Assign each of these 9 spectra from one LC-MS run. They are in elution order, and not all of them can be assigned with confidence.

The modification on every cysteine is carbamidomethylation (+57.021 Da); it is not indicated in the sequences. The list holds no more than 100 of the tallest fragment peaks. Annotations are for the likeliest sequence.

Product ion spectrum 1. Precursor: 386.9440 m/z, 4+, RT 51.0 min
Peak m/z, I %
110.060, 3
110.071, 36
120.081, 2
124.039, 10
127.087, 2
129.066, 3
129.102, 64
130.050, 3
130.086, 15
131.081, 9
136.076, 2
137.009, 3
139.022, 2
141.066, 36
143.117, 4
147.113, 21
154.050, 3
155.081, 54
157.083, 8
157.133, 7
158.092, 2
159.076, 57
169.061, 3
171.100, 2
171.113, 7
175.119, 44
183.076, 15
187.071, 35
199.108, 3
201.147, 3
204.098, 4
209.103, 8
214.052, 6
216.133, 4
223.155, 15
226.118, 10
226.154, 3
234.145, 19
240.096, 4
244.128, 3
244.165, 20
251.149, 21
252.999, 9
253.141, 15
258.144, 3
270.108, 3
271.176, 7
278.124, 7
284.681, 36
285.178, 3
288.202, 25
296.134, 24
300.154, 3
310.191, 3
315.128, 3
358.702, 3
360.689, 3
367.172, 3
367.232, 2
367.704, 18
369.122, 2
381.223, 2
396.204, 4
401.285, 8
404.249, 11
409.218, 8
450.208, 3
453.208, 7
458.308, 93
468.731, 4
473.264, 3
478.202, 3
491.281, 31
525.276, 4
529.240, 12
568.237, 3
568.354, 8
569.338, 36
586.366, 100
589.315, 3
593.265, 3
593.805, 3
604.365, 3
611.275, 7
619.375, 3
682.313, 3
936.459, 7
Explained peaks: 147.113: y1 +K | 234.145: y2 +S | 404.249: y4 +GL | 491.281: y5 +S | 619.375: y6 +K | 310.191: y6^2 | 367.704: y7^2 +D | 936.459: y9 +SD | 468.731: y9^2 | 525.276: y10^2 +I | 593.805: y11^2 +H | 396.204: y11^3 | 129.102: y1-18 | 130.086: y1-17 | 216.133: y2-18 | 358.702: y7-18^2 | 183.076: b2-18 | 270.108: b3-18 | 478.202: b5-18 | 110.071: Imm-H
Proposed peptides:
1. EASAHISDDKSGLSK	99%
Chemical formula: C63H105N19O26; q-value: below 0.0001; Measured neutral mass: 1543.747 Da; Residues whose order the peaks leave open: E1-A4, S7-D8, G12-L13

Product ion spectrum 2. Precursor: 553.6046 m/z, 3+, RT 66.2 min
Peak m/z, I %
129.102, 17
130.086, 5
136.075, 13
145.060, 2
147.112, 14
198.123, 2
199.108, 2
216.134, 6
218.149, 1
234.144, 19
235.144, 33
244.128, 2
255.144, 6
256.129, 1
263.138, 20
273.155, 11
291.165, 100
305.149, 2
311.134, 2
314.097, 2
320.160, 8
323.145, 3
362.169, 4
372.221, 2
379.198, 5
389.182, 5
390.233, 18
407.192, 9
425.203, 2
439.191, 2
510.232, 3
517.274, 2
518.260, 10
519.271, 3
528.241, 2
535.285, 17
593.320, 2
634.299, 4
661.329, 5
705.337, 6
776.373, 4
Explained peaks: 147.112: y1 +K | 218.149: y2 +A | 519.271: y5 +ATE | 634.299: y6 +D | 705.337: y7 +A | 776.373: y8 +A | 528.241: b5 | 129.102: y1-18 | 130.086: y1-17 | 311.134: b3-18 | 439.191: b4-18 | 510.232: b5-18
Proposed peptides:
1. EAQQALGNAAADATEAK	90%
Chemical formula: C67H111N21O28; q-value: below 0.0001; Measured neutral mass: 1657.792 Da; Residues whose order the peaks leave open: E1-A5, L6-A9, A13-E15

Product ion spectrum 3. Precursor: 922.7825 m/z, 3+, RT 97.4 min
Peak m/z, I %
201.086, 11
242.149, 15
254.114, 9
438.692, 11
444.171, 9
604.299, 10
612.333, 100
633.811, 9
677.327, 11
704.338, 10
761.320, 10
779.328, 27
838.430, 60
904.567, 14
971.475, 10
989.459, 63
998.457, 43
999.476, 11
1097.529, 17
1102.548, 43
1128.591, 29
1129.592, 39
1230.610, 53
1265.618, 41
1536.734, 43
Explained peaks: 612.333: y6 | 838.430: y8 +PE | 998.457: y9 +C | 1097.529: y10 +V | 1265.618: y12 +PA | 1536.734: y15 +PSS | 779.328: b8 | 438.692: b9^2 +P | 989.459: b10 +L | 1102.548: b11 +I | 1230.610: b12 +Q | 761.320: b8-18 | 242.149: internal IQ | 444.171: internal PGSSD
Proposed peptides:
1. HPTPGSSDPLIQPSSPAVCPEPPSSPK	90%
Chemical formula: C120H188N32O41S; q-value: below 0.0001; Measured neutral mass: 2765.326 Da; Residues whose order the peaks leave open: H1-D8, P13-S15, P16-A17, P20-E21, P22-K27

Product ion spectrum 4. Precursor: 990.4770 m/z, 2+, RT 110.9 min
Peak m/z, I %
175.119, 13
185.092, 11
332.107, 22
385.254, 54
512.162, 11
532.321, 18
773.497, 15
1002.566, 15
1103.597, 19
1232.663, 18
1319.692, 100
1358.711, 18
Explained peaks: 175.119: y1 +R | 385.254: y3 +PL | 532.321: y4 +F | 773.497: y6 +KL | 1002.566: y8 +ND | 1232.663: y10 +ET | 1319.692: y11 +S | 332.107: internal SED
Proposed peptides:
1. ESSEDISETNDKLFPLR	90%
Chemical formula: C84H134N22O33; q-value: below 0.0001; Measured neutral mass: 1978.939 Da; Residues whose order the peaks leave open: E1-I6, E8-T9, N10-D11, K12-L13, P15-L16

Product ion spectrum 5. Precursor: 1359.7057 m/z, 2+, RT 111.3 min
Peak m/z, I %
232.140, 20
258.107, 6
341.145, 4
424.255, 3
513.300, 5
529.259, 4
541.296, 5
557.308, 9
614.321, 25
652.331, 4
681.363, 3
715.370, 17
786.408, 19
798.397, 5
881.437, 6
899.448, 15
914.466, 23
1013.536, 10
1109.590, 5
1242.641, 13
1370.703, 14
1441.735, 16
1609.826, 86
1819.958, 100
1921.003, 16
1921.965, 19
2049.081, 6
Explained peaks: 232.140: y2 +GR | 557.308: y5 +PEV | 614.321: y6 +G | 715.370: y7 +T | 786.408: y8 +A | 914.466: y9 +Q | 1013.536: y10 +V | 1242.641: y12 +TQ | 1370.703: y13 +Q | 1441.735: y14 +A | 1609.826: y16 +PA | 1819.958: y18 +PL | 1921.003: y19 +T | 2049.081: y20 +Q | 258.107: b3 +AEG | 541.296: b6 +LGL | 798.397: b8 +EQ | 899.448: b9 +T | 1109.590: b11 +PL | 652.331: b7-18 | 881.437: b9-18 | 513.300: a6
Proposed peptides:
1. AEGLGLEQTPLPAAQTQVQATGPEVGR	99%
Chemical formula: C116H192N34O41; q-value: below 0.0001; Measured neutral mass: 2717.397 Da; Residues whose order the peaks leave open: A1-G3, L4-L6, P10-L11, P12-A13, T16-Q17, P23-V25, G26-R27

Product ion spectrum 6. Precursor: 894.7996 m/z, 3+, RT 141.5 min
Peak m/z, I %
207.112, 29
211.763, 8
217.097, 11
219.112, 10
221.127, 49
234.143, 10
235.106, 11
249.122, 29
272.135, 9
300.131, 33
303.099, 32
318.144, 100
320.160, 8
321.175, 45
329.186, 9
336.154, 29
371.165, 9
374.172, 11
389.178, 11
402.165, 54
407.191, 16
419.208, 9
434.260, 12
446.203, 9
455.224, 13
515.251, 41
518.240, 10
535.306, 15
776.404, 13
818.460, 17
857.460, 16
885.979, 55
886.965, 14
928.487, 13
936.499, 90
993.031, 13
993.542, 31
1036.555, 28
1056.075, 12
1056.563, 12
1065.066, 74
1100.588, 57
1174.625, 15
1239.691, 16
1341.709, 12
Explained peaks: 234.143: y2 +SK | 321.175: y3 +S | 434.260: y4 +I | 535.306: y5 +T | 818.460: y8 +PSV | 1239.691: y11 +HRQ | 857.460: y15^2 | 885.979: y16^2 +G | 936.499: y17^2 +T | 993.031: y18^2 +I | 1036.555: y19^2 +S | 1065.066: y20^2 +G | 1100.588: y21^2 +A | 235.106: b2 +FS | 336.154: b3 +T | 1056.075: y20-18^2 | 1056.563: y20-17^2 | 217.097: b2-18 | 318.144: b3-18 | 207.112: a2 | 219.112: internal FA | 221.127: internal TF-28 | 249.122: internal TF | 320.160: internal TFA | 407.191: internal STFA
Proposed peptides:
1. FSTFAGSITGPLYTHRQPSVTISSK	99%
Chemical formula: C121H188N32O37; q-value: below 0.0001; Measured neutral mass: 2681.377 Da; Residues whose order the peaks leave open: F1-S2, P11-T14, H15-Q17, P18-V20, S24-K25

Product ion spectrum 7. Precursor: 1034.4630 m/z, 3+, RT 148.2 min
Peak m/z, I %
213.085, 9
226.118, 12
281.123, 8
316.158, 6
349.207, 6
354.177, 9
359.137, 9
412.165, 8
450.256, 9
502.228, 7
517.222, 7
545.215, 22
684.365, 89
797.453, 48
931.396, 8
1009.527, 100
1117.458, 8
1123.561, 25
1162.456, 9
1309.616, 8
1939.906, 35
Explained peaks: 349.207: y3 +TTK | 450.256: y4 +T | 684.365: y6 +PH | 797.453: y7 +L | 1009.527: y9 +PD | 1123.561: y10 +N | 1939.906: y16 | 1162.456: b11 | 213.085: internal PD | 226.118: internal PQ | 359.137: internal PM[+15.9949]N | 502.228: internal PQFE | 545.215: internal PM[+15.9949]NW
Proposed peptides:
1. STSGPGMPM[+15.9949]NWPQFEEWNPDLPHTTTK	45%
2. STSGPGM[+15.9949]PMNWPQFEEWNPDLPHTTTK	45%
Positional isomers that this scan does not fully resolve.
Measured neutral mass: 3100.367 Da

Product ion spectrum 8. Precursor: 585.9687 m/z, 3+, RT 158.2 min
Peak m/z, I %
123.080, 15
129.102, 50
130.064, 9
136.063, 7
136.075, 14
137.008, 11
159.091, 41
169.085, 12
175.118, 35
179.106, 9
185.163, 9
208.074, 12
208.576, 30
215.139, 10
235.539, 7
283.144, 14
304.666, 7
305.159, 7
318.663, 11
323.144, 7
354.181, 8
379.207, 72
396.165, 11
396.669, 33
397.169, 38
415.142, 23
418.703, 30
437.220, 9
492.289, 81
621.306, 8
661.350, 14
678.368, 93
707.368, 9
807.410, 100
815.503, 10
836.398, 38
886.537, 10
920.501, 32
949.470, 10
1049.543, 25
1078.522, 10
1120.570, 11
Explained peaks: 175.118: y1 +R | 379.207: y3 +GF | 492.289: y4 +L | 678.368: y5 +W | 807.410: y6 +E | 920.501: y7 +I | 1049.543: y8 +E | 1120.570: y9 +A | 437.220: b4 | 283.144: b5^2 +Q | 318.663: b6^2 +A | 354.181: b7^2 +A | 836.398: b8 +E | 418.703: b8^2 | 949.470: b9 +I | 1078.522: b10 +E | 305.159: y2-17 | 661.350: y5-17 | 323.144: internal GHQ | 159.091: Imm-W
Proposed peptides:
1. NKGHQAAEIEWLGFR	99%
Chemical formula: C79H118N24O22; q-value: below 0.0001; Measured neutral mass: 1754.884 Da; Residues whose order the peaks leave open: N1-H4, G13-F14

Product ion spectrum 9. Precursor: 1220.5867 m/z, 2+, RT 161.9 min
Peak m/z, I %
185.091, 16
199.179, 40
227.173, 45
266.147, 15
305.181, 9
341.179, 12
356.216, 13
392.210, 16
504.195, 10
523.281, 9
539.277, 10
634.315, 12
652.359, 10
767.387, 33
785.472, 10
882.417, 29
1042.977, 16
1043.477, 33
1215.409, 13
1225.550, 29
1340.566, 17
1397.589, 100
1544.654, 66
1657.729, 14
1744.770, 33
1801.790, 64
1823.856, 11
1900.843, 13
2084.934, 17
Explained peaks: 305.181: y3 +SAK | 392.210: y4 +S | 539.277: y5 +F | 652.359: y6 +L | 767.387: y7 +D | 882.417: y8 +D | 1225.550: y11 +DEV | 1340.566: y12 +D | 1397.589: y13 +G | 1544.654: y14 +F | 1657.729: y15 +L | 1744.770: y16 +S | 1801.790: y17 +G | 1900.843: y18 +V | 2084.934: y20 +PS | 1042.977: y20^2 | 227.173: b2 +LL | 356.216: b3 +E | 199.179: a2 | 185.091: internal PS | 341.179: internal PSVG | 1043.477: y20^2 iso1
Proposed peptides:
1. LLEPSVGSLFGDDEVDDLFSSAK	99%
Chemical formula: C108H166N24O40; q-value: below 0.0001; Measured neutral mass: 2439.159 Da; Residues whose order the peaks leave open: P4-S5, D13-V15, S21-K23

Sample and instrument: Species listed for the study: Macaca mulatta and Rattus norvegicus. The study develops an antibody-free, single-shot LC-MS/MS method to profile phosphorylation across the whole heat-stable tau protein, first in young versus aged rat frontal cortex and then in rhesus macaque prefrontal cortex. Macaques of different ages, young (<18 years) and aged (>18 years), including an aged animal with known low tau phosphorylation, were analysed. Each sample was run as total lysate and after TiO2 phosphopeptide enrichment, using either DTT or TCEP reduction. Experimental condition: material: dorsolateral prefrontal cortex; time: 28.6 years of age; age group: aged; extract: heat-stable fraction, total lysate (unenriched). Digestion enzyme: trypsin. The data come from Q Exactive.